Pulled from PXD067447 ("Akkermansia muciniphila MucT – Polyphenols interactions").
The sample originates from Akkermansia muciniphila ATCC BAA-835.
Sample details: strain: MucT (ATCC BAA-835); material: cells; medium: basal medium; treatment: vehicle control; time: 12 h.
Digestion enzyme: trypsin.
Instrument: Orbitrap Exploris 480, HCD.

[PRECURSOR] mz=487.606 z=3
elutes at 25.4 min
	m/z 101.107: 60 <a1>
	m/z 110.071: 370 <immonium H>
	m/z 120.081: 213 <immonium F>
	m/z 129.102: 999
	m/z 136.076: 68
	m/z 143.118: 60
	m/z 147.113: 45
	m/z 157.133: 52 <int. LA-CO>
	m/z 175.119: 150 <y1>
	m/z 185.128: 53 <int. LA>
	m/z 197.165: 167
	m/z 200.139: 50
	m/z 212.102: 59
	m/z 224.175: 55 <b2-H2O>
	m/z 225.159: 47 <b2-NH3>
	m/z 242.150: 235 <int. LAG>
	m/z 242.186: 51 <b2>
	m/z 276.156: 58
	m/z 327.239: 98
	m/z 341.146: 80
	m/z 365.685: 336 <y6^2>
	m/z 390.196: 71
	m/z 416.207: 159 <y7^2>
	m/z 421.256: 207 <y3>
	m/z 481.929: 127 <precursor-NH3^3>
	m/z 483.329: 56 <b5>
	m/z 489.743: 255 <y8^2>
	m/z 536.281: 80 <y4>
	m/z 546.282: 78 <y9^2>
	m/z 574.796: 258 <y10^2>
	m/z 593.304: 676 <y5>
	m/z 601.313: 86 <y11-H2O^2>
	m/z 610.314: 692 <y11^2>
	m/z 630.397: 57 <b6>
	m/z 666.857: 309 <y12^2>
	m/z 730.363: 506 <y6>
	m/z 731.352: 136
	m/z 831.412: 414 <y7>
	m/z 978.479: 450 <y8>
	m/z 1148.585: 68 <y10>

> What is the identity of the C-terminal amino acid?
R, that is, arginine.

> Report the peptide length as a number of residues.
13 residues in total.

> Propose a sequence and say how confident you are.
KLAGIFTHGDFVR
Reliability: 99%

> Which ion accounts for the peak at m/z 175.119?
The ion at m/z 175.119 is y1, corresponding to the last residue (R), charge 1+.

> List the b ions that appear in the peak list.
b2, b5 and b6.

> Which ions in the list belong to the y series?
y1, y3, y4, y5, y6, y7, y8, y9, y10, y11 and y12.